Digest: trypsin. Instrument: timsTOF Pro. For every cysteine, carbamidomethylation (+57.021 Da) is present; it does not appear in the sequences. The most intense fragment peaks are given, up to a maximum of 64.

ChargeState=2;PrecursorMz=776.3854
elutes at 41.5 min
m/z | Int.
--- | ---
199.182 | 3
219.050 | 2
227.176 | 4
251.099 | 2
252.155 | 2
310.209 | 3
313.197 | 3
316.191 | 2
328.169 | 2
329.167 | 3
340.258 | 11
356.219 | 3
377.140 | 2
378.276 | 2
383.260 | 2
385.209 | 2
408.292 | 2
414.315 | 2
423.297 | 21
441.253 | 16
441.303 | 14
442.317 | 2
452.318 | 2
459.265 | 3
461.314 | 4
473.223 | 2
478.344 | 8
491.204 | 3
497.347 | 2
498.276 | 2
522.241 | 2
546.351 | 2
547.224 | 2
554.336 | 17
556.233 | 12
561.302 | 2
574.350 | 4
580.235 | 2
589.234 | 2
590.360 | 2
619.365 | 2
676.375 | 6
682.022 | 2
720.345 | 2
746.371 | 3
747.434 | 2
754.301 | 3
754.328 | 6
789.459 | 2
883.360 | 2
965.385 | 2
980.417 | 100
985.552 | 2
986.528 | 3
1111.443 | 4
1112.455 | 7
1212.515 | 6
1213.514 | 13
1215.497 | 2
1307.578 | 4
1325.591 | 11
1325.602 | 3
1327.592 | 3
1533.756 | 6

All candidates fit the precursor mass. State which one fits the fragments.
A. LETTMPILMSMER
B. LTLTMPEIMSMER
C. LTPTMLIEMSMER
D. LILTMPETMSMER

Answer: D
Ion matches (b and y): 1 for A, 1 for B, 1 for C and 11 for D.

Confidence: 0.99
Labelled peaks: 199.182 -> a2; 227.176 -> b2; 340.258 -> b3; 423.297 -> b4-H2O; 441.303 -> b4; 459.265 -> ILTM internal; 522.241 -> y4; 547.224 -> y9-H2O 2+; 554.336 -> b5-H2O; 556.233 -> y9 2+; 754.328 -> y6; 883.360 -> y7; 980.417 -> y8; 1111.443 -> y9; 1212.515 -> y10; 1307.578 -> y11-H2O; 1325.591 -> y11